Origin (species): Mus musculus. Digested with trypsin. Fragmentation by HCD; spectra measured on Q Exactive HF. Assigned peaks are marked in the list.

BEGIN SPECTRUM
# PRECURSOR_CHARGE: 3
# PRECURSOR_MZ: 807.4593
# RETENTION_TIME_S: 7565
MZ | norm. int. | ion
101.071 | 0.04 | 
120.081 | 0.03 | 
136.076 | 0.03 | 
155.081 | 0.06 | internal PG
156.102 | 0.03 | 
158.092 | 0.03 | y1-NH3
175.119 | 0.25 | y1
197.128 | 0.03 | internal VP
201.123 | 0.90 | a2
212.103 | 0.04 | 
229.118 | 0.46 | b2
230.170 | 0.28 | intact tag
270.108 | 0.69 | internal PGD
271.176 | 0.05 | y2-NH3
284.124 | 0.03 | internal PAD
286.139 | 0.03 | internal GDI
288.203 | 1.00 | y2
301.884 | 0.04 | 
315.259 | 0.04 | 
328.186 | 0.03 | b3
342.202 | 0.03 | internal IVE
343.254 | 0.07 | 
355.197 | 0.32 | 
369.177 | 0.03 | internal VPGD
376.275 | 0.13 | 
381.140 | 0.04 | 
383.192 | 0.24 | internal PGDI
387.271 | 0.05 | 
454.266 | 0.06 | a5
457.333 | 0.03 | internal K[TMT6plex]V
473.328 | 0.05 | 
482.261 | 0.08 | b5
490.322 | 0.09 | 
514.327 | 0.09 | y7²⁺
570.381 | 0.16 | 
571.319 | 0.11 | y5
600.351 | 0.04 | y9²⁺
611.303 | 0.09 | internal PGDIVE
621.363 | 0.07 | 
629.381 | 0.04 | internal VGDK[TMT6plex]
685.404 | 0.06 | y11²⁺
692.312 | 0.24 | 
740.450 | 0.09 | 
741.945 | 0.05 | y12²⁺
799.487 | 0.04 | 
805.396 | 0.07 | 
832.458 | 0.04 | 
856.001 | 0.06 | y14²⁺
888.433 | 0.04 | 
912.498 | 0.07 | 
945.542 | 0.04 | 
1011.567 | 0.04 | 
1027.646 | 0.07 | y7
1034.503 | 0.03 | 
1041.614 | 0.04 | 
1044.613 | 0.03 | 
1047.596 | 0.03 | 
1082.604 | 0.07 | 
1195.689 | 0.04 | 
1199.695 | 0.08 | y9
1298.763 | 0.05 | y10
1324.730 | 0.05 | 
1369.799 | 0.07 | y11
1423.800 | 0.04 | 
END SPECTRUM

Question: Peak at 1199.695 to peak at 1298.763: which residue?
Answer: The distance between the peaks is 99.068, which fits the residue mass of valine (V), 99.068.

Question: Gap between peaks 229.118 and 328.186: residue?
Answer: The peaks are 99.068 apart, matching valine (V) with residue mass 99.068.

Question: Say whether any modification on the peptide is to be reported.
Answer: Yes - a TMT 6/10/11-plex tag on K15.

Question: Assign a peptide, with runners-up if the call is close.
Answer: DIVPGDIVEIAVGDK[TMT6plex]VPADIR (prob. 99%)

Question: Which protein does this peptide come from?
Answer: Sarcoplasmic/endoplasmic reticulum calcium ATPase 2 (Atp2a2, O55143), residues 144 to 164.

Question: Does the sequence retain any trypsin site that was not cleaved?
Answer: 1 (after K15).